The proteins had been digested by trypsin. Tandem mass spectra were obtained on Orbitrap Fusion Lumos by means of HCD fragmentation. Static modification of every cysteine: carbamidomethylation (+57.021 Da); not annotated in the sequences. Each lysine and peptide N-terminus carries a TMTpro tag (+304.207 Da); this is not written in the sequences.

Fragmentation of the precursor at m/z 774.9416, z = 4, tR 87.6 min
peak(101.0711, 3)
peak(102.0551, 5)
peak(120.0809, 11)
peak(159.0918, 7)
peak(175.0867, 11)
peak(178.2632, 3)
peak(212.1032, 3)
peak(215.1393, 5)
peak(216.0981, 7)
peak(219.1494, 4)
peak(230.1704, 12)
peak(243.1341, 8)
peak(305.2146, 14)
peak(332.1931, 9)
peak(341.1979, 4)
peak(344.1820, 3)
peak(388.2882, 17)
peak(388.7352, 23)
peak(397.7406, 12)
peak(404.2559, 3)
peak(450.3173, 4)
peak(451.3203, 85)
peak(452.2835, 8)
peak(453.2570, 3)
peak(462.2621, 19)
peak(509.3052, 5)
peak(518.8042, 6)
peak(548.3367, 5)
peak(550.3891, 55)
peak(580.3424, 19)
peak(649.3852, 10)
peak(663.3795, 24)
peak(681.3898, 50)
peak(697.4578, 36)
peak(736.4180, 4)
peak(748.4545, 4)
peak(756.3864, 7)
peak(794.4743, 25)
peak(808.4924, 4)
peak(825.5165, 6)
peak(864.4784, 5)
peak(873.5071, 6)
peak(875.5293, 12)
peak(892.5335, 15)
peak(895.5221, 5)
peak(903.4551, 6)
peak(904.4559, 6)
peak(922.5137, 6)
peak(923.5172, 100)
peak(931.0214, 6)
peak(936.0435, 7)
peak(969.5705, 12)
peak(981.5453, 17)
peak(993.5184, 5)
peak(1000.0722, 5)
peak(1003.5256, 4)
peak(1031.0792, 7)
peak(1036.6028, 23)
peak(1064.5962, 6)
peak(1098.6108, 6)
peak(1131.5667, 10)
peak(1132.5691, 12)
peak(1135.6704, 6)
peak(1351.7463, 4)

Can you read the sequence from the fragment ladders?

The precursor ion at m/z 774.9416 carries charge 4+, so its neutral mass is 3095.737 Da.

y ladder as read from the C-terminus, with water plus a proton (19.018) as the base:
y1 451.3203: +432.3025 = K(+304.21)
y2 550.3891: +99.0688 = V
y3 697.4578: +147.0687 = F
y4 825.5165: +128.0587 = Q
y6 969.5705: +144.0540 = a gap consistent with G + S
y7 1098.6108: +129.0403 = E
What is left from the last y ion to MH+: 1998.13 = a gap, left open

We read the b series from the N-terminus, starting from a proton (1.007):
b1 452.2835: +451.2762 = F with the terminal +304.21
b2 509.3052: +57.0217 = G
b3 580.3424: +71.0372 = A
b4 681.3898: +101.0474 = T
b5 794.4743: +113.0845 = L/I
b6 923.5172: +129.0429 = E
b7 1036.6028: +113.0856 = L/I
b8 1135.6704: +99.0676 = V
b10 1351.7463: +216.0759 = a gap consistent with D + T, or E + S

Across the two ladders, b 1351.7463 to the complement of y 1098.6108: 647.39 = a gap, left open

So far the sequence reads FGATLELV[216.0759 Da][647.39 Da]E[144.0540 Da]QFVK, with masses in place of the unread parts. L is written for L/I.

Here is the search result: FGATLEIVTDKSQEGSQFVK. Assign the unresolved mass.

216.0759: TD, 216.075 by calculation
647.39: K(+304.21)SQ, 647.393 by calculation
144.0540: GS, 144.053 by calculation
The peptide's calculated mass is 3095.732 Da.

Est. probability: 99%
Fragment ions:
101.0711,imm(Q)
102.0551,imm(E)
120.0809,imm(F)
215.1393,internal TL
216.0981,internal SQ
243.1341,internal LE
305.2146,cleaved tag
344.1820,internal TLE
451.3203,y1
452.2835,b1
509.3052,b2
548.3367,internal DK
550.3891,y2
580.3424,b3
649.3852,internal TDK
663.3795,b4-H2O
681.3898,b4
697.4578,y3
736.4180,internal TDKS
748.4545,internal VTDK
794.4743,b5
808.4924,y4-NH3
825.5165,y4
873.5071,y10^2
892.5335,b11^2
895.5221,y5-NH3
922.5137,y11-NH3^2
923.5172,b6
931.0214,y11^2
936.0435,b12^2
969.5705,y6
981.5453,y12^2
1000.0722,b13^2
1031.0792,y13^2
1036.6028,b7
1064.5962,b14^2
1098.6108,y7
1135.6704,b8
1351.7463,b10